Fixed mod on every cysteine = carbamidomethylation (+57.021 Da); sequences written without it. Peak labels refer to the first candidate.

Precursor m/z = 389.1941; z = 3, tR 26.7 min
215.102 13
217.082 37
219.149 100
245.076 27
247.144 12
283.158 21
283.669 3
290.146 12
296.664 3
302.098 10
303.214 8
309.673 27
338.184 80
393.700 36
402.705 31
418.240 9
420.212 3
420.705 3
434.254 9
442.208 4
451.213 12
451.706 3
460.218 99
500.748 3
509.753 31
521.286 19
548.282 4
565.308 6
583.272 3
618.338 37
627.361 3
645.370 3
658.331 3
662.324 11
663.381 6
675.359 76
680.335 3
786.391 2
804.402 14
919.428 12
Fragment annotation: 215.102 int. VD; 217.082 int. DE-28; 219.149 a2; 245.076 int. DE; 247.144 b2; 302.098 int. DEG; 303.214 y2; 309.673 y5^2; 338.184 y6^2; 393.700 y7-18^2; 402.705 y7^2; 434.254 y3; 451.213 y8-18^2; 451.706 y8-17^2; 460.218 y8^2; 500.748 y9-18^2; 509.753 y9^2; 521.286 y4; 618.338 y5; 658.331 y6-17; 675.359 y6; 786.391 y7-18; 804.402 y7; 919.428 y8
Leading candidate: FVDEGPSMKR
Match probability: 99%
Elemental formula: C50H80N14O16S; Calculated monoisotopic mass: 1164.5597 Da; Error: +0.6 ppm; Explained intensity: 88%; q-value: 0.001; Observed mass: 1164.560 Da; Residues the ladder does not order: K9-R10

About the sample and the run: Proteolysis was carried out with trypsin. Data were collected with HCD fragmentation on Orbitrap Exploris 480.